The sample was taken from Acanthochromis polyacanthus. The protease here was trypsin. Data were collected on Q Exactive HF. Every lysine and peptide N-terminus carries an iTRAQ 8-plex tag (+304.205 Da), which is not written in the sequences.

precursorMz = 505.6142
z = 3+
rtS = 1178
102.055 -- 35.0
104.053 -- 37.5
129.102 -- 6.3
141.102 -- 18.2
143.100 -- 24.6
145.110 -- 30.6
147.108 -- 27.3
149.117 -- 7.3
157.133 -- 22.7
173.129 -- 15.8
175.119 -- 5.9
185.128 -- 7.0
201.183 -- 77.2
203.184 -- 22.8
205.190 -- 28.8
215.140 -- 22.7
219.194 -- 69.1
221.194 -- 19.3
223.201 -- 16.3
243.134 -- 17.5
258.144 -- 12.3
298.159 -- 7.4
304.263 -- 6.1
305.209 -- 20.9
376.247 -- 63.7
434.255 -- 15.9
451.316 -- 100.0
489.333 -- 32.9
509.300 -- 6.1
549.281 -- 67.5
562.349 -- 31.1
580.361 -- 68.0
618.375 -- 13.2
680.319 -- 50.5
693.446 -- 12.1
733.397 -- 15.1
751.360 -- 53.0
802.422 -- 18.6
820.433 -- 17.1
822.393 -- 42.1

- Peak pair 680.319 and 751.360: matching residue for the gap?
  The separation is 71.041, consistent with alanine (A) at residue mass 71.037.

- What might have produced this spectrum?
  EDMAALEK - almost certain, 99%

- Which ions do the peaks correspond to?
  {"102.055": "E immonium", "104.053": "M immonium", "157.133": "internal AL-CO", "185.128": "internal AL", "215.140": "internal LE-CO", "243.134": "internal LE", "434.255": "b1", "451.316": "y1", "549.281": "b2", "562.349": "y2-H2O", "580.361": "y2", "680.319": "b3", "693.446": "y3", "751.360": "b4", "822.393": "b5"}

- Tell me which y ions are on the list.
  y1, y2 and y3.

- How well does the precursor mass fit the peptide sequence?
  The expected m/z is 505.6163, making the error -4.2 ppm.